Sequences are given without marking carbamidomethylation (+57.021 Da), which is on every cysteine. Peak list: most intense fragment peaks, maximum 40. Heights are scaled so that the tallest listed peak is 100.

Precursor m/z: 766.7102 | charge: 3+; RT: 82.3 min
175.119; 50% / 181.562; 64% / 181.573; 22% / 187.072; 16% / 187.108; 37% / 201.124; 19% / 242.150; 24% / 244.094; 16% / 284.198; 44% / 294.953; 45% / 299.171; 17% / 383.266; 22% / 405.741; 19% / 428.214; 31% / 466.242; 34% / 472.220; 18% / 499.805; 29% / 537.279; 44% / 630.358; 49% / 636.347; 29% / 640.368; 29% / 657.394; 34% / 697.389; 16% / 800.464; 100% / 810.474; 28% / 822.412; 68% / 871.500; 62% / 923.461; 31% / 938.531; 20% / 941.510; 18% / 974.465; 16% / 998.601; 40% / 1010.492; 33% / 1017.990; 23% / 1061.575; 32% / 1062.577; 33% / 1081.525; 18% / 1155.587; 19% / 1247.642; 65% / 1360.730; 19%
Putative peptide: LAGADPFLGVEM[Oxidation]ASTGEVASFGR - 99%
Modifications: oxidation on M12
Molecular formula: C100H156N26O34S
Theoretical neutral mass: 2297.0998 Da
Share of listed intensity explained: 30%
Bond coverage: 11 of 22
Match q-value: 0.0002
From protein: Carbamoyl phosphate synthase arginine-specific large chain (CPA2, P03965)
Residues: 922-944
Organism: Saccharomyces cerevisiae
Ion assignments:
175.119,y1
242.150,b3
244.094,internal GAD
428.214,b5
466.242,y4
537.279,y5
636.347,y6
822.412,y8
923.461,y9
941.510,b10
1010.492,y10
1081.525,y11

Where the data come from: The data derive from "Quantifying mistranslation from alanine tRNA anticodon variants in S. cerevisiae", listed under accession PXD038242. Source organism: Saccharomyces cerevisiae. Sample conditions: material: cells; medium: medium lacking leucine and uracil. Digestion protease: trypsin. Mass spectrometer Orbitrap Eclipse, fragmentation HCD.